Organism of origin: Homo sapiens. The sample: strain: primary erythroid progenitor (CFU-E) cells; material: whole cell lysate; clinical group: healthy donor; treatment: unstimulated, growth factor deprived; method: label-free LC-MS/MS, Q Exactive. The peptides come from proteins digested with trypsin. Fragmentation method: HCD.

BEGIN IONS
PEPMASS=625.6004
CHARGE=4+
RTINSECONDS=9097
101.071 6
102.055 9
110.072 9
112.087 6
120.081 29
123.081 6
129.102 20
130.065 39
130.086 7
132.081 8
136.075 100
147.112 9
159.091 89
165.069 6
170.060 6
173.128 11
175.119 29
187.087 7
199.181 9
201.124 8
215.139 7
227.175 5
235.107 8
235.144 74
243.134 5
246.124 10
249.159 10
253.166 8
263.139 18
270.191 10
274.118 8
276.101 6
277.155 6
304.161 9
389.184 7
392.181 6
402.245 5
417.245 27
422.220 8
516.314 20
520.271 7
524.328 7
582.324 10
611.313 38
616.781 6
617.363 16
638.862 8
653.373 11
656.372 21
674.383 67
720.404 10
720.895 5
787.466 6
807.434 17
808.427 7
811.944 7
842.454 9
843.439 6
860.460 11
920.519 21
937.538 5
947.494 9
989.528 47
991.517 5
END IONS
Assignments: 175.119 -> y(1), 304.161 -> y(2), 417.245 -> y(3), 516.314 -> y(4), 617.363 -> y(5), 674.383 -> y(6), 860.460 -> y(7), 947.494 -> y(8), 270.191 -> b(2), 611.313 -> b(5), 807.434 -> b(7), 920.519 -> b(8), 582.324 -> b(10)^2, 638.862 -> b(11)^2, 720.404 -> b(12)^2, 656.372 -> y(6)-H2O, 842.454 -> y(7)-H2O, 843.439 -> y(7)-NH3, 422.220 -> y(7)-NH3^2, 253.166 -> b(2)-NH3, 811.944 -> b(14)-NH3^2, 173.128 -> LS-CO internal, 201.124 -> LS internal, 215.139 -> LE-CO internal, 243.134 -> LE internal, 246.124 -> SW-CO internal, 249.159 -> LY-CO internal, 274.118 -> SW internal, 277.155 -> LY internal, 392.181 -> DLY internal, 102.055 -> immonium E, 112.087 -> immonium R-NH3, 136.075 -> immonium Y, 159.091 -> immonium W
Rank 1: LRPEDPVLKDLYLSWGTVLER 90%
Molecular formula: C115H183N29O33
Theoretical neutral mass: 2498.3533 Da
Precursor error: +7.7 ppm
Matched intensity: 62%
Backbone bonds with an ion: 15 of 20
Protein: Gem-associated protein 5 (GEMIN5, Q8TEQ6)
Protein positions: 1015-1035
Taxon: Homo sapiens